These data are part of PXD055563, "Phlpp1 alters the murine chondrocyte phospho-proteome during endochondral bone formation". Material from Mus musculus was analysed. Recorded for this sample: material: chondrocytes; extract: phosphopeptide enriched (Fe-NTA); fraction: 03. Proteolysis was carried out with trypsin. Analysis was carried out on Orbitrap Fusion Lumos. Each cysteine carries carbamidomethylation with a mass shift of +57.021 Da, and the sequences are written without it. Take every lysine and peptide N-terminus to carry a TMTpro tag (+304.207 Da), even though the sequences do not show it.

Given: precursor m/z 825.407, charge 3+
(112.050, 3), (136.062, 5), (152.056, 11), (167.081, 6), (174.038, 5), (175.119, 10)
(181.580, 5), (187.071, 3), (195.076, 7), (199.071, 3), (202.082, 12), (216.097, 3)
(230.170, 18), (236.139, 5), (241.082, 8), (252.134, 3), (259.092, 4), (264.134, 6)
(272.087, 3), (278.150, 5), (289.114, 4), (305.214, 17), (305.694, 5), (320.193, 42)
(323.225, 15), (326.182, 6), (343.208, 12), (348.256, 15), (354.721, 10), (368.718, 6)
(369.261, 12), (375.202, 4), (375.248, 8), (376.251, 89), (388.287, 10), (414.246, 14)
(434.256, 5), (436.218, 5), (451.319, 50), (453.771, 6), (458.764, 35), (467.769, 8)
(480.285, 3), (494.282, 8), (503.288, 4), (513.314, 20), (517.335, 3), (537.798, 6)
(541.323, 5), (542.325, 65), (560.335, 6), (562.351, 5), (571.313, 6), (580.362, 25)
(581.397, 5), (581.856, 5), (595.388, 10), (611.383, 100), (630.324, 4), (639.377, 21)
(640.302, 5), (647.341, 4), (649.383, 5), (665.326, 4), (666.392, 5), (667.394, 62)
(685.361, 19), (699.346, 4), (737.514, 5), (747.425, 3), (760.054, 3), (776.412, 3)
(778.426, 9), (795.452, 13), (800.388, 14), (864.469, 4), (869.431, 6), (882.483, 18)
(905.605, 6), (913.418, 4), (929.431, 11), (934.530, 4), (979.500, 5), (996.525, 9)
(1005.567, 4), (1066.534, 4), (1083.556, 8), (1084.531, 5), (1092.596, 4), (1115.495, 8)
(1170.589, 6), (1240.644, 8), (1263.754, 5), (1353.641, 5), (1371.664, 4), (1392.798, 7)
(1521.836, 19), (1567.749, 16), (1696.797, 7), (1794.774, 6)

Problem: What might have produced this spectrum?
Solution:
#1 APS[Phospho]PPPTASNSSNSQSEK | 99%

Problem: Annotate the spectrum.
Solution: 376.25 is b1, 542.33 is b3-H3PO4, 667.39 is y3, 451.32 is y1, 580.36 is y2, 639.38 is b4-H3PO4, 882.48 is y5, 305.21 is tag ion, 348.26 is a1, 795.45 is y4, 778.43 is y4-NH3, 996.53 is y6, 1083.56 is y7, 1170.59 is y8, 869.43 is y14^2+, 649.38 is y3-H2O, 562.35 is y2-H2O, 640.30 is b3, 979.50 is y6-NH3, 934.53 is b7-H3PO4, 1371.66 is y10, 289.11 is internal SNS, 1092.60 is b9-H3PO4, 1066.53 is y7-NH3, 1005.57 is b8-H3PO4, 864.47 is y5-H2O

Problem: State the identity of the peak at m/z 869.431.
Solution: The signal at m/z 869.431 is annotated y14^2+: the last 14 residues (PPTASNSSNSQSEK), charge 2+.

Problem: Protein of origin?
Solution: Mesoderm induction early response protein 1 (Mier1, Q5UAK0), residues 374 to 391.